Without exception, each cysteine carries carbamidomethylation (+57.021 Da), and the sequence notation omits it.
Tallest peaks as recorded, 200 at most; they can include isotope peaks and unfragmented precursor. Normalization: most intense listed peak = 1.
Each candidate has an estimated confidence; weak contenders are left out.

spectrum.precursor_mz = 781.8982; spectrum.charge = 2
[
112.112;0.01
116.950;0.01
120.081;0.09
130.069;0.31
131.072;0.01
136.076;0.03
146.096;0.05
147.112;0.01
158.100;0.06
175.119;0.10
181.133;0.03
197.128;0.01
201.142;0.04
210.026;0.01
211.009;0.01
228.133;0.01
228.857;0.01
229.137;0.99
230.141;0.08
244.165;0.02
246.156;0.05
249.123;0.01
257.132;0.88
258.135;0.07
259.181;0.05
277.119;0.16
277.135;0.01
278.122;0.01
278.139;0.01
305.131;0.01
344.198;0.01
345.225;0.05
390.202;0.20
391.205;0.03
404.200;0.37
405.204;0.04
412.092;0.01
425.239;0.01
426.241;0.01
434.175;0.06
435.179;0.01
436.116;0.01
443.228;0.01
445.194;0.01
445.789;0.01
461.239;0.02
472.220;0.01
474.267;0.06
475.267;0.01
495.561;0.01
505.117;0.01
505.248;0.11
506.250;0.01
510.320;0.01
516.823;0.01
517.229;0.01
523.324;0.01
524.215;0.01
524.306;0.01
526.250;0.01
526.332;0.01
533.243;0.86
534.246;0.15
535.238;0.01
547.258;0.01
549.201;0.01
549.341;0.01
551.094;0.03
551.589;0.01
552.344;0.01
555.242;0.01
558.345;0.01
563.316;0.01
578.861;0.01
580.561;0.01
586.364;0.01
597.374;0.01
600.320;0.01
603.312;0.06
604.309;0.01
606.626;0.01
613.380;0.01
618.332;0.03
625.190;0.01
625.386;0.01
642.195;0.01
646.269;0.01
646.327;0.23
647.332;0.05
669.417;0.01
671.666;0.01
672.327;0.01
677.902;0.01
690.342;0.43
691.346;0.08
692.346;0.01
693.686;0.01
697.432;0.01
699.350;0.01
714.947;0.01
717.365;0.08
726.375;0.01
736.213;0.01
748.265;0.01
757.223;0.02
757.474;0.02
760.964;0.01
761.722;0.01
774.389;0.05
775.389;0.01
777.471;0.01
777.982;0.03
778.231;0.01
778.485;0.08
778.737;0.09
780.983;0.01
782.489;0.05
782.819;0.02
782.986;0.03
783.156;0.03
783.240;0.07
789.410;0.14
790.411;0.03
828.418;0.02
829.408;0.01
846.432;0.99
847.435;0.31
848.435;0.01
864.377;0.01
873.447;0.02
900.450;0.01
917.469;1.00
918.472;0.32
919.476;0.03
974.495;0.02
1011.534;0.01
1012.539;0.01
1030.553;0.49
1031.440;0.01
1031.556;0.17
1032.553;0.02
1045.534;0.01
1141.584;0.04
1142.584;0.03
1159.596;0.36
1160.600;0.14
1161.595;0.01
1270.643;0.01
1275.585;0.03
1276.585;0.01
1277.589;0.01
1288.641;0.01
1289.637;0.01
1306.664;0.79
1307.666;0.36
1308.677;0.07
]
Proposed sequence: [+26.0157]-VMFELAGVSEEVAR [90%]
Theoretical neutral mass: 1561.7810 Da
Error: +0.5 ppm
Backbone bonds with an ion: 12 of 13
Protein: Large ribosomal subunit protein uL16 (rplP, P73313)
Residues: 102-115
Stretches of unproven order: V1-M2
Interpreted peaks: y9+ (917.469) | y8+ (846.432) | a2+ (229.137) | b2+ (257.132) | b4+ (533.243) | y12+ (1306.664) | y10+ (1030.553) | y6+ (690.342) | b3+ (404.200) | y12+ M+1 (1307.666) | y11+ (1159.596) | y9+ M+1 (918.472) | y8+ M+1 (847.435) | b5+ (646.327) | int. FEL (390.202) | y10+ M+1 (1031.556) | int. FE (277.119) | b4+ M+1 (534.246) | y7+ (789.410) | y11+ M+1 (1160.600) | a4+ (505.248) | y1+ (175.119) | imm(F) (120.081) | a2+ M+1 (230.141) | y6+ M+1 (691.346) | b6+ (717.365) | b2+ M+1 (258.135) | y12+ M+2 (1308.677) | y5+ (603.312) | y4+ (474.267) | b5+ M+1 (647.332) | b7+ (774.389) | y3+ (345.225) | y2+ (246.156) | y11-H2O+ (1141.584) | b3+ M+1 (405.204) | y7+ M+1 (790.411) | int. FEL M+1 (391.205) | y11-H2O+ M+1 (1142.584) | y9+ M+2 (919.476) | a5+ (618.332) | y10+ M+2 (1032.553) | y8-H2O+ (828.418) | b8+ (873.447) | int. FELA (461.239) | a4+ M+1 (506.250) | y10-H2O+ (1012.539) | y6-H2O+ (672.327) | y12-NH3+ (1289.637) | int. FE-CO (249.123) | y8-NH3+ (829.408) | y9-NH3+ (900.450) | y8+ M+2 (848.435) | b6-H2O+ (699.350) | int. FE M+1 (278.122) | b7+ M+1 (775.389) | y11+ M+2 (1161.595) | y6+ M+2 (692.346) | int. VSEE (445.194) | int. AGV (228.133) | y4+ M+1 (475.267)

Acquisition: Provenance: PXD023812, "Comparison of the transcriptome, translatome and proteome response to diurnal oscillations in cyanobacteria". Organism(s): Synechocystis sp. PCC 6803 substr. GT-I. Recorded for this sample: strain: PCC 6803 substrain GT-I; material: cells; medium: BG-11; setting: turbidostat photobioreactor, artificial day-night light regime, 7% CO2. Digestion was done with trypsin. The instrument in this experiment was Q Exactive HF; ions were fragmented by HCD.